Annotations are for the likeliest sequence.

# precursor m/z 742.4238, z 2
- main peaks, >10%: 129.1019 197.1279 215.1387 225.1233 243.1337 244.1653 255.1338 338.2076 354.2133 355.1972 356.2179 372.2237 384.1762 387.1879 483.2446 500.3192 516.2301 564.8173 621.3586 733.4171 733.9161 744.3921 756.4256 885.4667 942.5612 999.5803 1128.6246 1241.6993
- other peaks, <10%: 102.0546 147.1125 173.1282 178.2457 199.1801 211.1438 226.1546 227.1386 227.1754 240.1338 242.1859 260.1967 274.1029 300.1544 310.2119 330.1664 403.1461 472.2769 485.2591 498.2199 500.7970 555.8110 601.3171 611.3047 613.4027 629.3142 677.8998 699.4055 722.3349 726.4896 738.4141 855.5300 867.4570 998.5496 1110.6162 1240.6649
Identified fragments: y1 +K (147.1125), y2 +P (244.1653), y3 +Q (372.2237), y4 +K (500.3192), y5 +I (613.4027), y6 +L (726.4896), y7 +E (855.5300), y8 +S (942.5612), y9 +G (999.5803), y10 +E (1128.6246), y10^2 (564.8173), y11 +L (1241.6993), y11^2 (621.3586), y12^2 +L (677.8998), b2 +EL (243.1337), b3 +L (356.2179), b4 +E (485.2591), b6 +GS (629.3142), y1-H2O (129.1019), y2-H2O (226.1546), y2-NH3 (227.1386), y3-H2O (354.2133), y3-NH3 (355.1972), y10-H2O (1110.6162), y10-H2O^2 (555.8110), b2-H2O (225.1233), b3-H2O (338.2076), b6-H2O (611.3047), a1 (102.0546), a2 (215.1387), a6 (601.3171), precursor-H2O^2 (733.4171), int LL-CO (199.1801), int LL (227.1754), int IK (242.1859), int EGS (274.1029), int LEG (300.1544), int SEL (330.1664), int LEGS (387.1879), int EGSE (403.1461), precursor-H2O^2 isotope (733.9161)
First choice: ELLEGSELIKQPK
Estimated confidence: almost certain
Calculated mass: 1482.8294 Da; Precursor error: +2.5 ppm; Matched intensity: 74%; Bonds covered: 12 of 12; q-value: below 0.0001; Neutral mass: 1482.833 Da

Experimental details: Sample source (organism): Prevotella intermedia ATCC 25611 = DSM 20706. Experimental condition: strain: ATCC 25611; medium: brain-heart infusion and tryptic soy broth with hemin, vitamin K and cysteine; time: 24 h growth. Proteins were digested with trypsin. Note that the instrument was Orbitrap Fusion Lumos.